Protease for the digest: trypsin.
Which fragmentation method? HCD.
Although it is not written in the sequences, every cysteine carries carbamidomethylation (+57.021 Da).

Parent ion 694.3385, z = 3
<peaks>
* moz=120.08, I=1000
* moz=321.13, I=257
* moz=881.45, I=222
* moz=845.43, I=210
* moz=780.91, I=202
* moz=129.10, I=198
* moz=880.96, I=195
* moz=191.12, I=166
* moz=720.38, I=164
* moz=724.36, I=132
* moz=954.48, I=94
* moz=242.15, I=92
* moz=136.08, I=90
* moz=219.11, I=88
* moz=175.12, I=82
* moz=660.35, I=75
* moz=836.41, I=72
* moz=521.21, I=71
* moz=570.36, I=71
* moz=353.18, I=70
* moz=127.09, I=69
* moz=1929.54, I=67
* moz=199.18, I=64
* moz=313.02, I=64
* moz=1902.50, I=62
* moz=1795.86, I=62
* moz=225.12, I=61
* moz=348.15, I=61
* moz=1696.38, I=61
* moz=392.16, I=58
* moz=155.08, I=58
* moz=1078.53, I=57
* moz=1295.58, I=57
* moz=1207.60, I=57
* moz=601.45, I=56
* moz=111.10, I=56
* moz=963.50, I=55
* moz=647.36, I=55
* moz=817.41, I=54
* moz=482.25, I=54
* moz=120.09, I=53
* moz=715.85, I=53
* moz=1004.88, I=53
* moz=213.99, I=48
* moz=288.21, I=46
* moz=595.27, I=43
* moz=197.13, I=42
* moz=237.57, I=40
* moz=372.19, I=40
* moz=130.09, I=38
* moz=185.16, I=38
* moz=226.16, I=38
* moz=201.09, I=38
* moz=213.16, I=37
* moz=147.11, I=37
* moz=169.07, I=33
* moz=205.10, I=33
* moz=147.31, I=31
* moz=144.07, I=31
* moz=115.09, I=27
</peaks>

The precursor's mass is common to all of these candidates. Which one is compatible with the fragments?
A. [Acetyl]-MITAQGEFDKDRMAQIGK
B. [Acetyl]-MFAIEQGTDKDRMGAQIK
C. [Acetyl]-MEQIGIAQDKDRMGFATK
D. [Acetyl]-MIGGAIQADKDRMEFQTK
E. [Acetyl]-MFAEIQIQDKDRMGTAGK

E fits best. Series b and y, matched ions: 3 for A, 9 for B, 2 for C, 2 for D and 14 for E.

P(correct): 99%
Assignments: {"120.08": "immonium F", "129.10": "y_1-18", "130.09": "y_1-17", "147.11": "y_1", "191.12": "int(FA-28)", "201.09": "int(AE)", "219.11": "int(FA)", "242.15": "int(IQ)", "321.13": "b_2", "348.15": "int(FAE)", "392.16": "b_3", "482.25": "y_9(2+)", "521.21": "b_4", "660.35": "y_12(2+)", "715.85": "y_13-17(2+)", "720.38": "y_7", "724.36": "y_13(2+)", "780.91": "y_14(2+)", "817.41": "y_8-18", "836.41": "y_15-18(2+)", "845.43": "y_15(2+)", "880.96": "y_16(2+)", "954.48": "y_17(2+)", "963.50": "y_9", "1078.53": "y_10"}